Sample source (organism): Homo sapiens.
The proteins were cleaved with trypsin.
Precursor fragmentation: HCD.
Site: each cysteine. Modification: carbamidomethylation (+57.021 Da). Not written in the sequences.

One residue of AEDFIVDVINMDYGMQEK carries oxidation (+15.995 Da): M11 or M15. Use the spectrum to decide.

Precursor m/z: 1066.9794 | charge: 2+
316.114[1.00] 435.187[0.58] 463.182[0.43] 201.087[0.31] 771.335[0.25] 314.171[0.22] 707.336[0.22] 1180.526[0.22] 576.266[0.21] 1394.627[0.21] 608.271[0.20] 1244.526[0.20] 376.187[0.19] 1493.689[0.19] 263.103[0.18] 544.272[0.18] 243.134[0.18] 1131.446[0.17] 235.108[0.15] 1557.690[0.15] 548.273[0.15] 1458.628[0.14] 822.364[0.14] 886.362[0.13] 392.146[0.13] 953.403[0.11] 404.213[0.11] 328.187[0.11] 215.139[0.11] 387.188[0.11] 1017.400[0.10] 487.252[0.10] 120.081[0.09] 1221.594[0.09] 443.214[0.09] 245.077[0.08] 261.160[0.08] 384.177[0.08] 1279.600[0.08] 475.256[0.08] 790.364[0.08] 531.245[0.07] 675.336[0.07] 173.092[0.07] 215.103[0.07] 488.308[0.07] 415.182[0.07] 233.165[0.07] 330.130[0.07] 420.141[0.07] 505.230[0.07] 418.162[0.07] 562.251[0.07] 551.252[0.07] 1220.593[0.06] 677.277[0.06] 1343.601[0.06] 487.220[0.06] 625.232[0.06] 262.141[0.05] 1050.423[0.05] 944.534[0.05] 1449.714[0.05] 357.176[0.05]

Site = M15; peptide = AEDFIVDVINMDYGM[+15.9949]QEK. ion(s): y5 at 608.271, y6 at 771.335 and y7 at 886.362 | fits: M15 | does not fit: M11.

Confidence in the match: 0.99
Peaks accounted for: [(120.081, "imm. F"), (173.092, "a2"), (201.087, "b2"), (215.103, "internal VD"), (233.165, "internal FI-CO"), (235.108, "internal DF-CO"), (245.077, "internal ED"), (261.160, "internal FI"), (263.103, "internal DF"), (314.171, "internal VDV"), (316.114, "b3"), (328.187, "internal IVD"), (376.187, "internal DFI"), (387.188, "y3-NH3"), (392.146, "internal EDF"), (404.213, "y3"), (435.187, "a4"), (463.182, "b4"), (475.256, "internal DFIV"), (487.252, "y4-CH4SO"), (505.230, "internal EDFI"), (544.272, "y5-CH4SO"), (548.273, "a5"), (551.252, "y4"), (576.266, "b5"), (608.271, "y5"), (675.336, "b6"), (707.336, "y6-CH4SO"), (771.335, "y6"), (790.364, "b7"), (822.364, "y7-CH4SO"), (886.362, "y7"), (953.403, "y8-CH4SO"), (1017.400, "y8"), (1131.446, "y9"), (1180.526, "y10-CH4SO"), (1244.526, "y10"), (1279.600, "y11-CH4SO"), (1343.601, "y11"), (1394.627, "y12-CH4SO"), (1458.628, "y12"), (1493.689, "y13-CH4SO"), (1557.690, "y13")]